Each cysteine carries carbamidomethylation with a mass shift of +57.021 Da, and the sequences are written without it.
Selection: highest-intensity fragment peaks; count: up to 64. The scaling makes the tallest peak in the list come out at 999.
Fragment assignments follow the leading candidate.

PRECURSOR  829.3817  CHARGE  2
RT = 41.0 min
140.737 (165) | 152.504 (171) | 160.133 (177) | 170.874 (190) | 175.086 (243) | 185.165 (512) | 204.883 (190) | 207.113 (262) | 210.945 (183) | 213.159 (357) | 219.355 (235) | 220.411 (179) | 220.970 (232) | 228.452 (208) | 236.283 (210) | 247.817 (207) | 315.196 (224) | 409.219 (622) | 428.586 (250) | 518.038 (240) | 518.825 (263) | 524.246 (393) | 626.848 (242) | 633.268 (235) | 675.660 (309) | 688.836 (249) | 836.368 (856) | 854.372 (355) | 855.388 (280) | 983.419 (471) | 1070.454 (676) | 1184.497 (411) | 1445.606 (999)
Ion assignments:
409.22 → y3 +FSR
524.25 → y4 +D
854.37 → y6 +W[Oxidation]Q
983.42 → y7 +E
1070.45 → y8 +S
1184.50 → y9 +N
1445.61 → y12 +GGF
213.16 → b2 +VL
836.37 → y6-H2O
185.17 → a2
Putative IDs:
#1 VLGGFNSEW[Oxidation]QDFSR [likely]
Precursor neutral mass: 1656.749 Da

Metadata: Source species: Flavobacterium johnsoniae UW101. Sample details: strain: UW101; extract: SDS-PAGE gel bands, trypsin digest. Protein digestion was performed with trypsin. What were the spectra measured on? Orbitrap Fusion Lumos.